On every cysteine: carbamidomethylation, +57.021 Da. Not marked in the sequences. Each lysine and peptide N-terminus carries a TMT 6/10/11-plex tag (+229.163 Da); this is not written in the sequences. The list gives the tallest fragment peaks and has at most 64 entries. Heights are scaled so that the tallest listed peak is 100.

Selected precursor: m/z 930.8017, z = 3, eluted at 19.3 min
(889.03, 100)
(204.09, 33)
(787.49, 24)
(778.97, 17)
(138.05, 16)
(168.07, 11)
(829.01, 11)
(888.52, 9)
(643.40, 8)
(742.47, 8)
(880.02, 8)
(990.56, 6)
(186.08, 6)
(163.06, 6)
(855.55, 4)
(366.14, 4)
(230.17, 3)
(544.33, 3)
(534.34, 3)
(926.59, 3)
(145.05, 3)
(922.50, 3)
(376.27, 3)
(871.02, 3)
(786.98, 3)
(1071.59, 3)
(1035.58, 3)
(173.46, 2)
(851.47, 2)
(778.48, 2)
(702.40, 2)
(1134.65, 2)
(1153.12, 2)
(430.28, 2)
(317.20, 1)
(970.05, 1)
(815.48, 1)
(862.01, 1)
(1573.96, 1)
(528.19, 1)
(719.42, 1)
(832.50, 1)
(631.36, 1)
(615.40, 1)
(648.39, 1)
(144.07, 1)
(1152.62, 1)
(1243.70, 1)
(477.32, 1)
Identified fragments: 138.05 [oxonium HexNAc fragment] | 144.07 [oxonium HexNAc fragment] | 168.07 [oxonium HexNAc-2H2O] | 186.08 [oxonium HexNAc-H2O] | 204.09 [oxonium HexNAc] | 230.17 [intact tag] | 317.20 [b1] | 366.14 [oxonium HexHexNAc] | 376.27 [y1] | 430.28 [b2] | 477.32 [y2] | 528.19 [oxonium Hex2HexNAc] | 534.34 [y3] | 544.33 [b3] | 615.40 [a4] | 631.36 [y4-NH3] | 643.40 [b4] | 648.39 [y4] | 702.40 [y5-NH3] | 719.42 [y5] | 742.47 [b5] | 787.49 [Y0++] | 815.48 [y6-NH3] | 832.50 [y6] | 855.55 [b6] | 889.03 [Y1++] | 926.59 [b7] | 990.56 [Y2++] | 1071.59 [Y3++] | 1152.62 [Y4++] | 1153.12 [Y4++ 13C] | 1573.96 [Y0]
Candidate sequences:
- SLNVVLAN(HexNAc2Hex5)GTK (90%)
Modifications: an N-glycan of composition HexNAc2Hex5 on N8
Elemental formula: C110[13C]8H202N18[15N]2O55
Error: -0.0 ppm
Intensity explained: 77%
Bond coverage: 10 of 10
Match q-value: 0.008
Protein's organism: Chaetomium thermophilum

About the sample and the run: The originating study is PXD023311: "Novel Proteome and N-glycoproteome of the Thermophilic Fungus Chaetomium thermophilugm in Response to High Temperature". Sampled organism(s): Thermochaetoides thermophila. Conditions of this sample: strain: CGMCC 3.17990; material: mycelium; medium: CCM medium; time: 3 days growth; temperature: 30, 50 and 55 °C mixed in one TMT set; fraction: 2. Digestion: trypsin. Data were collected with HCD fragmentation on Q Exactive Plus.